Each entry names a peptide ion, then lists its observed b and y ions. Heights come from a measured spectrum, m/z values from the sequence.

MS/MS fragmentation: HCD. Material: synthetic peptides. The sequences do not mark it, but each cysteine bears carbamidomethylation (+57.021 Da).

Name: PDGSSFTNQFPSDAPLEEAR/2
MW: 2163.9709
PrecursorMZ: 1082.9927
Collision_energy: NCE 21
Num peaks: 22
175.119 4 y1
246.156 4 y2
357.140 3 b4
375.199 4 y3
504.241 4 y4
591.241 5 b6
692.289 4 b7
714.378 19 y6
785.415 28 y7
806.332 4 b8
900.442 3 y8
934.390 14 b9
976.953 6 y18^2
987.474 4 y9
1081.458 28 b10
1084.527 100 y10
1231.595 22 y11
1359.654 7 y12
1380.570 13 b13
1451.607 7 b14
1473.697 6 y13
1574.745 6 y14

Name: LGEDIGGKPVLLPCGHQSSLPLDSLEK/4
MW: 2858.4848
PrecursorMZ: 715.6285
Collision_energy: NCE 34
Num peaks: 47
147.113 27 y1
171.113 54 b2
276.155 29 y2
300.155 23 b3
389.239 10 y3
401.221 21 y7^2
415.182 55 b4
476.271 47 y4
483.766 3 b10^2
501.279 5 y9^2
528.266 11 b5
544.795 2 y10^2
556.607 4 y15^3
585.288 4 b6
591.298 21 y5
591.310 21 b17^3
620.321 1 b18^3
677.354 9 y12^2
697.370 5 y19^3
704.383 9 y6
705.865 7 y13^2
740.068 2 y20^3
770.404 11 b8
778.083 4 y22^3
785.880 10 y14^2
801.435 78 y7
815.777 5 y23^3
824.425 2 b24^3
834.406 100 y15^2
854.120 5 y24^3
890.949 17 y16^2
897.134 3 y25^3
914.519 8 y8
916.141 16 y26^3
947.491 10 y17^2
966.525 15 b10
973.494 6 b19^2
997.025 4 y18^2
1001.551 11 y9
1045.551 32 y19^2
1079.609 18 b11
1088.583 26 y10
1109.599 3 y20^2
1166.620 5 y22^2
1216.642 9 y11
1410.722 5 y13
1667.806 14 y15

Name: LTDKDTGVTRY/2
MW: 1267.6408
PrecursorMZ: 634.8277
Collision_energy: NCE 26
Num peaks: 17
182.081 14 y1
215.139 18 b2
439.230 16 y3
458.261 7 b4
470.248 36 y8^2
527.762 88 y9^2
538.298 6 y4
544.291 39 b10^2
573.288 28 b5
578.286 100 y10^2
595.320 27 y5
674.336 9 b6
696.367 55 y6
811.394 97 y7
830.425 9 b8
939.489 17 y8
1054.516 47 y9

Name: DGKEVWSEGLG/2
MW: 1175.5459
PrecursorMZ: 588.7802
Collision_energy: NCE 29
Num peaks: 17
173.056 2 b2
189.123 31 y2
246.145 20 y3
301.151 7 b3
358.174 3 b6^2
375.187 7 y4
401.690 4 b7^2
430.193 20 b4
462.219 13 y5
466.211 5 b8^2
494.722 19 b9^2
529.262 57 b5
648.299 15 y6
715.341 44 b6
802.373 21 b7
931.416 15 b8
988.437 100 b9

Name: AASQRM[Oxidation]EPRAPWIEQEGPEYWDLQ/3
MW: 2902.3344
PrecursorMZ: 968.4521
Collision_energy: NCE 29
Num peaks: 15
147.076 100 y1
260.160 36 y2
561.267 5 y4
699.341 13 b12^2
755.883 25 b13^2
790.351 10 b7
820.404 30 b14^2
884.433 19 b15^2
948.955 46 b16^2
977.465 36 b17^2
1090.513 74 b19^2
1172.045 42 b20^2
1264.548 6 y10
1265.084 22 b21^2
1322.598 98 b22^2

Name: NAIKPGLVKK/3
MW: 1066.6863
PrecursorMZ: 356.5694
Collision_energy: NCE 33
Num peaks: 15
147.113 27 y1
186.087 7 b2
187.642 2 y3^2
244.184 3 y4^2
275.208 30 y2
299.171 2 b3
321.221 38 y6^2
374.276 20 y3
385.268 19 y7^2
441.810 3 y8^2
477.329 3 y9^2
487.360 5 y4
544.382 25 y5
641.434 100 y6
769.529 10 y7

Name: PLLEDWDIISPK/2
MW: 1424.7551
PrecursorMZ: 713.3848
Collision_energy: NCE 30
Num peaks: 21
147.113 7 y1
211.144 100 b2
244.166 36 y2
324.228 27 b3
331.198 48 y3
444.282 11 y4
453.271 17 b4
557.366 12 y5
568.298 18 b5
664.858 2 y11^2
672.393 13 y6
754.377 5 b6
858.472 26 y7
869.404 19 b7
973.499 36 y8
982.488 8 b8
1095.572 5 b9
1102.542 57 y9
1182.604 4 b10
1215.626 94 y10
1328.710 23 y11

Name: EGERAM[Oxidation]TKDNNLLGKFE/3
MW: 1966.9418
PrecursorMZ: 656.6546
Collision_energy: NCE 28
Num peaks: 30
148.060 27 y1
187.071 4 b2
295.129 100 y2
423.224 16 y3
460.219 4 b8^2
472.215 6 b4
480.245 51 y4
517.732 26 b9^2
543.252 5 b5
574.754 20 b10^2
589.314 3 y10^2
593.329 58 y5
631.775 23 b11^2
639.838 4 y11^2
688.317 36 b12^2
690.288 12 b6
706.413 17 y6
713.356 7 y12^2
744.859 38 b13^2
748.874 2 y13^2
773.370 24 b14^2
791.335 10 b7
820.456 7 y7
837.417 82 b15^2
910.952 7 b16^2
919.430 6 b8
919.957 3 y16^2
934.499 7 y8
1034.457 3 b9
1049.526 9 y9

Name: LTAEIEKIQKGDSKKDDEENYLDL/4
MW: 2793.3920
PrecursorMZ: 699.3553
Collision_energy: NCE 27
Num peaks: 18
132.102 63 y1
215.139 39 b2
247.129 98 y2
360.213 3 y3
415.219 15 b4
528.303 4 b5
657.345 3 b6
663.867 9 b12^2
720.034 8 b19^3
758.048 63 b20^3
794.067 4 y20^3
812.403 100 b21^3
850.097 37 b22^3
860.761 6 y22^3
888.440 59 b23^3
1079.547 3 b19^2
1136.569 8 b20^2
1218.100 10 b21^2

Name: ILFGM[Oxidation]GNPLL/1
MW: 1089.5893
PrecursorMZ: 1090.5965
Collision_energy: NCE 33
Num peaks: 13
227.175 38 b2
245.186 12 y2
342.239 100 y3
374.244 6 b3
431.265 17 b4
456.282 10 y4
578.301 18 b5
635.322 23 b6
717.360 11 y7
749.365 52 b7
846.418 25 b8
864.428 8 y8
959.502 6 b9

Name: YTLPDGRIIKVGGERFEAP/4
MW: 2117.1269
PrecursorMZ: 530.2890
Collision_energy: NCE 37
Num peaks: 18
116.071 69 y1
187.108 13 y2
265.118 22 b2
510.291 22 y14^3
545.288 2 y10^2
548.634 3 y15^3
580.985 44 y16^3
618.679 6 y17^3
619.320 6 y5
658.372 5 y12^2
748.362 4 y6
764.933 52 y14^2
805.384 9 y7
822.447 29 y15^2
862.405 65 y8
870.973 100 y16^2
961.474 22 y9
1089.569 5 y10

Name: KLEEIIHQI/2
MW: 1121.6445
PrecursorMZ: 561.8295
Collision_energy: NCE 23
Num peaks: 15
132.102 2 y1
242.186 14 b2
260.160 25 y2
371.229 5 b3
397.219 23 y3
432.253 10 b7^2
496.282 100 b8^2
510.303 11 y4
613.356 7 b5
623.388 10 y5
726.440 21 b6
752.430 9 y6
863.499 54 b7
881.473 35 y7
994.557 36 y8